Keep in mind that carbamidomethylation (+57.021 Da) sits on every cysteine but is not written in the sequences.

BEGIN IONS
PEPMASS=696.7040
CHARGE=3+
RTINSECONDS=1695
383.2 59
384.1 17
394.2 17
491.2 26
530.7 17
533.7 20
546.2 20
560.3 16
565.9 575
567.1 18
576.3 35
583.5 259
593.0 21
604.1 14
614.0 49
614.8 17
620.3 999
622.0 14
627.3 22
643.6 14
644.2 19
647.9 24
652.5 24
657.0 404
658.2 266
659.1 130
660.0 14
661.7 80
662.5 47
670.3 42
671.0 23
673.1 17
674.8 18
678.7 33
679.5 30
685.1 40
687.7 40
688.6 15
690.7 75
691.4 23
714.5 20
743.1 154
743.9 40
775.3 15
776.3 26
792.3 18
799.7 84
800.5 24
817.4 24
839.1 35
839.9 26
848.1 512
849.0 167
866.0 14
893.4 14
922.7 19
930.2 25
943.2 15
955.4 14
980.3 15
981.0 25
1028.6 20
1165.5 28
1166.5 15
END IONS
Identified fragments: 491.2 = b4, 565.9 = y16^3, 576.3 = y6, 593.0 = y11^2, 620.3 = y17^3, 657.0 = y12^2, 743.1 = y14^2, 776.3 = b7, 799.7 = y15^2, 848.1 = y16^2
Leading candidate: DDYPIGDKRPELIISATGK
Estimated probability: 0.99
Cleavages seen: 7 of 18; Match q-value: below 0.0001; Source protein: Diol dehydratase small subunit (pduE, A0AAC9QT38); Precursor neutral mass: 2087.090 Da; Order taken from the database: G6-D7, R9-I13, I14-K19

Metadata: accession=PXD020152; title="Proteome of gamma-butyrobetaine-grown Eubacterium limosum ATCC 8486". Derived from Eubacterium limosum. Sample details: strain: ATCC 8486; genome: CP019962.1; material: cells; treatment: gamma-butyrobetaine as growth substrate; dose: 50 mM; medium: defined anaerobic low salt medium. The enzyme used for digestion was trypsin. The experiment used Orbitrap Fusion as its mass spectrometer. Low-resolution MS/MS; allow 0.5 m/z on fragment masses.